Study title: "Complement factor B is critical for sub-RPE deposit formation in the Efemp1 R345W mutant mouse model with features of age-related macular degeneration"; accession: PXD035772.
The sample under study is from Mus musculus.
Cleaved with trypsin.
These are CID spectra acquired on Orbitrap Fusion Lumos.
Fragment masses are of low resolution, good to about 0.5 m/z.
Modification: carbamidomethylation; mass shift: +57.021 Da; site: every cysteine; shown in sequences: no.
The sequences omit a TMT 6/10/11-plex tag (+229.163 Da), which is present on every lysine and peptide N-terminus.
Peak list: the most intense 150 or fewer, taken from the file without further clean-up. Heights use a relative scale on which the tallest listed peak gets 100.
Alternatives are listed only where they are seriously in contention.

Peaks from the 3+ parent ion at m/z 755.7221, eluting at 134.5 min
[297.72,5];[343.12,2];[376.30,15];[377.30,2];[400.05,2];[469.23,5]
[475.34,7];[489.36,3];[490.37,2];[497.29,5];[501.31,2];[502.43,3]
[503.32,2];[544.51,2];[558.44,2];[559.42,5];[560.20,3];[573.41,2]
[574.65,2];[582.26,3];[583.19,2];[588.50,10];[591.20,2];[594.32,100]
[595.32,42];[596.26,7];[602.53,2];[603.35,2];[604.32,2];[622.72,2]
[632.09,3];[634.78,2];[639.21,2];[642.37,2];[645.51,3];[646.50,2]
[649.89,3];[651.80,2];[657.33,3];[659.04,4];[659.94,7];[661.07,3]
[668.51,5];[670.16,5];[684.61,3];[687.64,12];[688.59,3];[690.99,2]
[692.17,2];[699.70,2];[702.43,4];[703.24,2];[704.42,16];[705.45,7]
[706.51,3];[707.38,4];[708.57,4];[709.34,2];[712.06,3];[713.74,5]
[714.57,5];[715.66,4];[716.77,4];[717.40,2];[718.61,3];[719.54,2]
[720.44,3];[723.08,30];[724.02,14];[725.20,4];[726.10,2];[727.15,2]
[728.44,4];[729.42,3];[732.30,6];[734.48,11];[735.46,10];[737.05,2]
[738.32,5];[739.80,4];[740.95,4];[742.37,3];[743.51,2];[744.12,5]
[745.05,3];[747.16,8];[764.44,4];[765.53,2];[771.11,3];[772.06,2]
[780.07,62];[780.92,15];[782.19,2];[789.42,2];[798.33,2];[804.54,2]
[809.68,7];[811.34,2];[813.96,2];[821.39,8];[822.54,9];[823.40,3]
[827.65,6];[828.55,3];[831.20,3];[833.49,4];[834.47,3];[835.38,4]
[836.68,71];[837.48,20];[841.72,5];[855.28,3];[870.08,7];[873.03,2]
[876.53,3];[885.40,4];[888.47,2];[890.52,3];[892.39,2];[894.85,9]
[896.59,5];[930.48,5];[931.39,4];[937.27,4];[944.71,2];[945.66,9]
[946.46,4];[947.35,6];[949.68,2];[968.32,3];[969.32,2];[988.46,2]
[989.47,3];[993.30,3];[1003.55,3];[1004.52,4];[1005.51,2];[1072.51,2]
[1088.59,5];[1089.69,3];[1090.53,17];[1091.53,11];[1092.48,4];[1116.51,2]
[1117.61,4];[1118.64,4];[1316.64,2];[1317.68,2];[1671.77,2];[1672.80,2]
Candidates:
#1 LTM[Oxidation]LPECPEGAGGLPPPQR (firm)
Chemical formula: C95[13C]4H162N25[15N]O30S2
Mass error: -2.3 ppm
Backbone bonds with an ion: 11 of 18
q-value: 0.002
Protein match: Retinal-specific phospholipid-transporting ATPase ABCA4 (Abca4, O35600)
Observed mass: 2264.144 Da
Explained peaks: 497.29 y4, 594.32 y5, 707.38 y6, 764.44 y7, 821.39 y8, 475.34 y10 2+, 588.50 y12 2+, 591.20 b3, 704.42 b4, 930.48 b6, 1090.53 b7, 1316.64 b9, 687.64 b10 2+, 723.08 b11 2+, 780.07 b13 2+, 1671.77 b14, 836.68 b14 2+, 595.32 y5 M+1, 705.45 b4 M+1, 765.53 y7 M+1, 1091.53 b7 M+1, 1672.80 b14 M+1